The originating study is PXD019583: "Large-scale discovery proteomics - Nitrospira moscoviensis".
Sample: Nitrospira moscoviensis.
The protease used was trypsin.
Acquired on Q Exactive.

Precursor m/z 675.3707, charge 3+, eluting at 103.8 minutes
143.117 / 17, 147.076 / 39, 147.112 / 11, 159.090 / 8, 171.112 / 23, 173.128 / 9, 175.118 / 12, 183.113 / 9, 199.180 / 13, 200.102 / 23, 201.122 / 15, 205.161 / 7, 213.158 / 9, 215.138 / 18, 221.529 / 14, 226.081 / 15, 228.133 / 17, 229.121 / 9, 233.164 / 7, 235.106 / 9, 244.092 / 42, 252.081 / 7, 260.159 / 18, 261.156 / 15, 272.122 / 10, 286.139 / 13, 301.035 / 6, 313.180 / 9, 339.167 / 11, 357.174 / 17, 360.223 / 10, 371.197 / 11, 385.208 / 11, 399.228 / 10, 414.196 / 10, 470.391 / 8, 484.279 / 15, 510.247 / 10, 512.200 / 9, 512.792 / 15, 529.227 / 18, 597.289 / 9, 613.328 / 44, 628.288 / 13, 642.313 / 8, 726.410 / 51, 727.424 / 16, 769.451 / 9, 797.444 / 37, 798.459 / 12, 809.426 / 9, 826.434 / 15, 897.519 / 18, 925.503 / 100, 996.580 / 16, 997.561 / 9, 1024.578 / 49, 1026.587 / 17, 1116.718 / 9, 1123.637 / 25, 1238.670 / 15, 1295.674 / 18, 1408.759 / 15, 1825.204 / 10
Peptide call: VRVEELAQVVDGLNEIIGA (very high, 99%)
Modified residues: none
Elemental formula: C88H150N24O30
Theoretical neutral mass: 2023.0950 Da
Precursor mass error: -2.3 ppm
Matched intensity: 65%
Bond coverage: 13 of 18
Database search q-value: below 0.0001
Organism: Nitrospira moscoviensis
Observed mass: 2023.090 Da
Order not shown by the fragments: V1-E4, N14-E15, G18-A19
Fragment matches: 147.076 y2 | 260.159 y3 | 484.279 b4 | 613.328 b5 | 726.410 b6 | 797.444 b7 | 399.228 b7^2+ | 925.503 b8 | 1024.578 b9 | 512.792 b9^2+ | 1123.637 b10 | 1238.670 b11 | 1295.674 b12 | 1408.759 b13 | 826.434 b15^2+ | 769.451 a7 | 996.580 a9 | 143.117 internal-GL-CO | 171.112 internal-GL | 200.102 internal-AQ | 226.081 internal-NE-H2O | 228.133 internal-QV | 244.092 internal-NE | 272.122 internal-VDG | 286.139 internal-DGL | 339.167 internal-LNE-H2O | 357.174 internal-LNE | 385.208 internal-VDGL | 414.196 internal-GLNE